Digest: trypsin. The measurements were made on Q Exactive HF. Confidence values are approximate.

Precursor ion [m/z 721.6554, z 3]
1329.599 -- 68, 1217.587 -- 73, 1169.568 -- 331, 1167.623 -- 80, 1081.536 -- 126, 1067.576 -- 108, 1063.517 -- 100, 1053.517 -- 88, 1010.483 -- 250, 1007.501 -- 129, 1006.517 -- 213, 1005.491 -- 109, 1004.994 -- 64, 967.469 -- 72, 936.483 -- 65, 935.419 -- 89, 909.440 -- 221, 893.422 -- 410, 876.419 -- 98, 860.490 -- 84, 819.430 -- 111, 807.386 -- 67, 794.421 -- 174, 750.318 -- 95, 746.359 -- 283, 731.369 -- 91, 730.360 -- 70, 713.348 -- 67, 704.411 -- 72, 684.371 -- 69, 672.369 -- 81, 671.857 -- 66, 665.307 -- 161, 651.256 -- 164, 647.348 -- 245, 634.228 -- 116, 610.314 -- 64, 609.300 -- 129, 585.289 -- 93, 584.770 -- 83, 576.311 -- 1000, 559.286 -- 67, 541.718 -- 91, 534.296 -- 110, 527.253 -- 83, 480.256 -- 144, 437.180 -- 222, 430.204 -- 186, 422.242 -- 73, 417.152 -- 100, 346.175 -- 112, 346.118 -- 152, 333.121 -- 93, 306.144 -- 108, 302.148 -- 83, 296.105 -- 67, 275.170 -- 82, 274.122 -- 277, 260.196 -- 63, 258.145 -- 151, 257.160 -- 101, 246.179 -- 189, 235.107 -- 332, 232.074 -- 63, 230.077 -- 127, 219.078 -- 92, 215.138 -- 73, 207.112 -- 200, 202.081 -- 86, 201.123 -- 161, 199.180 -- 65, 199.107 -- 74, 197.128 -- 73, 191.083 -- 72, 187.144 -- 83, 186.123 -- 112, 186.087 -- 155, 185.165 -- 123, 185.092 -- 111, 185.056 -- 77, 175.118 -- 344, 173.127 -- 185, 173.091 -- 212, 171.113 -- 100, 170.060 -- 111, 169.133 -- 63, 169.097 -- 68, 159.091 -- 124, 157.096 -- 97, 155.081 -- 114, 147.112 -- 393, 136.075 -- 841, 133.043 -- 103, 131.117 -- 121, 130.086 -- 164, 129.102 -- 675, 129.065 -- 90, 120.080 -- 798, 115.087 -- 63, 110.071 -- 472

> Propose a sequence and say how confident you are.
YAAC[Carbamidomethyl]NAVGQM[Oxidation]ATDFAPGFQK
Est. probability: 0.99
Competing matches: none in contention

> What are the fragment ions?
- 120.080: Imm-F
- 129.102: y1-H2O
- 130.086: y1-NH3
- 133.043: Imm-C(cam)
- 136.075: Imm-Y
- 147.112: y1
- 207.112: a2
- 235.107: b2
- 257.160: y2-H2O
- 258.145: y2-NH3
- 275.170: y2
- 302.148: int PGF
- 306.144: b3
- 333.121: int GQM[Oxidation]
- 346.118: int AC[Carbamidomethyl]N
- 417.152: int AAC[Carbamidomethyl]N
- 422.242: y3
- 430.204: int PGFQ
- 559.286: y5-NH3
- 576.311: y5
- 634.228: b6-NH3
- 647.348: y6
- 651.256: b6
- 750.318: b7
- 794.421: y7
- 909.440: y8
- 935.419: b9
- 1010.483: y9
- 1063.517: y10-H2O
- 1081.536: y10

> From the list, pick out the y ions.
y1, y2, y3, y5, y6, y7, y8, y9 and y10.

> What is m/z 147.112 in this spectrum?
m/z 147.112 is assigned as y1, that is, the last residue (K), charge 1+.

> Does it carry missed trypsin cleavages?
None present.